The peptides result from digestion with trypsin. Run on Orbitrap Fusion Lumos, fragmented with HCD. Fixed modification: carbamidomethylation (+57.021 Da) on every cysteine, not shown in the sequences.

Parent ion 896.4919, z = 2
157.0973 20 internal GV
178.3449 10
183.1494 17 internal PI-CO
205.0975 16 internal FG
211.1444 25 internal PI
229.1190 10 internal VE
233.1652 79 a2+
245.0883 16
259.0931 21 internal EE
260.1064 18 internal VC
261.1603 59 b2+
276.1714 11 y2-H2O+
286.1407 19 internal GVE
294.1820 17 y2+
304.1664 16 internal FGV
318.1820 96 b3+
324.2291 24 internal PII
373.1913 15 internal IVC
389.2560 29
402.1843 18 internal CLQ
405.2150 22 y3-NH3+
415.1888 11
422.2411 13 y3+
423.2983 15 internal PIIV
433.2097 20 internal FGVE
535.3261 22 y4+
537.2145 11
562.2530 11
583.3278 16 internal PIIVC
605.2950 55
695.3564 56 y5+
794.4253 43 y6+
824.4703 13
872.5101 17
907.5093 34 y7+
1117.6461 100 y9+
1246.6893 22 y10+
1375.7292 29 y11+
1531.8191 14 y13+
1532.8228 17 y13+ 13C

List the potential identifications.
IFGVEEPIIVCLQFK (confidence 99%)

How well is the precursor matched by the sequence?
Calculated m/z: 896.4893; error: +2.9 ppm.

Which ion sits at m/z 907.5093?
The signal at m/z 907.5093 is annotated y7+: the last 7 residues (IVCLQFK), charge 1+.

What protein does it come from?
Jacalin-related lectin 22 (JAL22, O80950), residues 393 to 407; it is shared, with other genes numbering 3.